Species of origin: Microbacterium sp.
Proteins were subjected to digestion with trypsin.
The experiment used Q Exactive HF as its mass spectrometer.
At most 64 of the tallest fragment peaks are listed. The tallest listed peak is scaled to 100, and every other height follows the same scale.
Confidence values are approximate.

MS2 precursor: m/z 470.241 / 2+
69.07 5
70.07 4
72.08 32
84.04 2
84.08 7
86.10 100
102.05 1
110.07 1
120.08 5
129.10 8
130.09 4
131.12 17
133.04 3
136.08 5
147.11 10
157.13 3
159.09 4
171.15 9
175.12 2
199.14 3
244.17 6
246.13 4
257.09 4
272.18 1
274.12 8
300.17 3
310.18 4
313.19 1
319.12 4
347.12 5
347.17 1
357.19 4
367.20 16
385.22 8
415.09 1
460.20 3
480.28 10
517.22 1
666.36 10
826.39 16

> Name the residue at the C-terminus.
It is lysine (K).

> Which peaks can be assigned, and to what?
147.11 = y1 +K; 310.18 = y2 +Y; 367.20 = y3 +G; 480.28 = y4 +L; 666.36 = y5 +W; 826.39 = y6 +C[Carbamidomethyl]; 274.12 = b2 +IC[Carbamidomethyl]; 460.20 = b3 +W; 129.10 = y1-H2O; 130.09 = y1-NH3; 246.13 = a2; 272.18 = internal-WL-CO; 300.17 = internal-WL; 319.12 = internal-C[Carbamidomethyl]W-CO; 347.12 = internal-C[Carbamidomethyl]W; 357.19 = internal-WLG; 84.08 = K-NH3 immonium; 86.10 = L/I immonium; 133.04 = C(cam) immonium; 136.08 = Y immonium; 159.09 = W immonium

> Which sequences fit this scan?
- IC[Carbamidomethyl]WLGYK (very high, 99%)

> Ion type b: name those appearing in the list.
b2 and b3.